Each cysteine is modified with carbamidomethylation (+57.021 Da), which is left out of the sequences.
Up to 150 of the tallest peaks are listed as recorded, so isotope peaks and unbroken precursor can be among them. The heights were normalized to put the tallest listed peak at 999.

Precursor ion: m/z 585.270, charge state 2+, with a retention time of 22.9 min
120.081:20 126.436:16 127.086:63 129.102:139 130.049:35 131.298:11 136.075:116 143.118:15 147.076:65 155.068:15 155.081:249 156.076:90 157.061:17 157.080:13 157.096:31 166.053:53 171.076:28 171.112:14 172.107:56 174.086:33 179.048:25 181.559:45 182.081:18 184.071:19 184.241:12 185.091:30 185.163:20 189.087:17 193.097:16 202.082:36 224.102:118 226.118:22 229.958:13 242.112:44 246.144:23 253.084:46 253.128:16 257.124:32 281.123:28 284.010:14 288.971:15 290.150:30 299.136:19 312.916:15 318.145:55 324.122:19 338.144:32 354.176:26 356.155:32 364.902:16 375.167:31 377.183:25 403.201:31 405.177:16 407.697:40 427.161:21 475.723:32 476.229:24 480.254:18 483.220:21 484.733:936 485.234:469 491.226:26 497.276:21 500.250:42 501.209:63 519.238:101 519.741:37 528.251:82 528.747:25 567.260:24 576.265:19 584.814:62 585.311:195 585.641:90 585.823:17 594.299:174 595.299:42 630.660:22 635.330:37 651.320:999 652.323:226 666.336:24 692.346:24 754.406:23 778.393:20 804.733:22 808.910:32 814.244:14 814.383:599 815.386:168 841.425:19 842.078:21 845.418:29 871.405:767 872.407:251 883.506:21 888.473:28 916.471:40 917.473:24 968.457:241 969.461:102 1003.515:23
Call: GGSPGYGGGR(me2)GGY - 0.85
PTMs: dimethylation on R10
Explained intensity: 75%
Bond coverage: 8 of 12
Residues the ladder does not order: R10-G12
Labelled peaks:
int. PG-CO	127.09
Imm-Y	136.08
int. PG	155.08
int. SP-CO	157.10
a3	174.09
y1	182.08
b3-H2O	184.07
int. SP	185.09
b3	202.08
int. GSP-H2O	224.10
int. GSP	242.11
b4-H2O	281.12
b4	299.14
int. PGY	318.15
b5-H2O	338.14
b5	356.16
int. PGYG	375.17
int. SPGY	405.18
y8 2+	407.70
y4	480.25
y10 2+	484.73
y10 2+ isotope	485.23
b6-H2O	501.21
y11-H2O 2+	519.24
y11-H2O 2+ isotope	519.74
y11 2+	528.25
y11 2+ isotope	528.75
parent-H2O 2+	576.27
y6	594.30
y6 isotope	595.30
y7	651.32
y7 isotope	652.32
y8	814.38
y8 isotope	815.39
y9	871.41
y9 isotope	872.41
y10	968.46
y10 isotope	969.46

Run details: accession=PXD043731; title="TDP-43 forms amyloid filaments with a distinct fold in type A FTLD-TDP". Source species: Homo sapiens. Cleaved with chymotrypsin. Fragmentation: HCD; instrument: Orbitrap Eclipse.